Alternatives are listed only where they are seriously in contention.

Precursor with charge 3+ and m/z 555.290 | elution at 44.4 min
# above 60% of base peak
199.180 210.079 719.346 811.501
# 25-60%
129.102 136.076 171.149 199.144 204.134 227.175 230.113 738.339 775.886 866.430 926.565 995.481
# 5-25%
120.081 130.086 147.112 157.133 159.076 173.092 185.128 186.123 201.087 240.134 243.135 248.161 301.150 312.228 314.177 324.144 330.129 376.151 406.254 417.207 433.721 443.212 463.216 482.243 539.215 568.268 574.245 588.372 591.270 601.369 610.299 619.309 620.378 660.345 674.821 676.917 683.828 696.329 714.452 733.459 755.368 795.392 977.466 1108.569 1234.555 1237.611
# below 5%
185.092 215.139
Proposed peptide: LLAEEIEKFQGSDGK (secure, 99%)
Formula: C73H118N18O26 | Theoretical neutral mass: 1662.8465 Da | Explained intensity: 53% | Bond coverage: 12 of 14 | Neutral mass: 1662.848 Da | Residues whose order the peaks leave open: G11-D13
Peak assignments:
mz,ion
147.112,y1
204.134,y2
463.216,y5
591.270,y6
738.339,y7
866.430,y8
433.721,y8^2
995.481,y9
1108.569,y10
1237.611,y11
619.309,y11^2
683.828,y12^2
719.346,y13^2
775.886,y14^2
227.175,b2
129.102,y1-H2O
130.086,y1-NH3
186.123,y2-H2O
301.150,y3-H2O
574.245,y6-NH3
977.466,y9-H2O
610.299,y11-H2O^2
674.821,y12-H2O^2
199.180,a2
157.133,internal LA-CO
173.092,internal AE-CO
185.128,internal LA
201.087,internal AE
215.139,internal EI-CO
243.135,internal EI
330.129,internal AEE
443.212,internal LAEE
120.081,imm(F)

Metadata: The sample derives from Homo sapiens. The proteins had been digested by trypsin. The fragmentation method was HCD.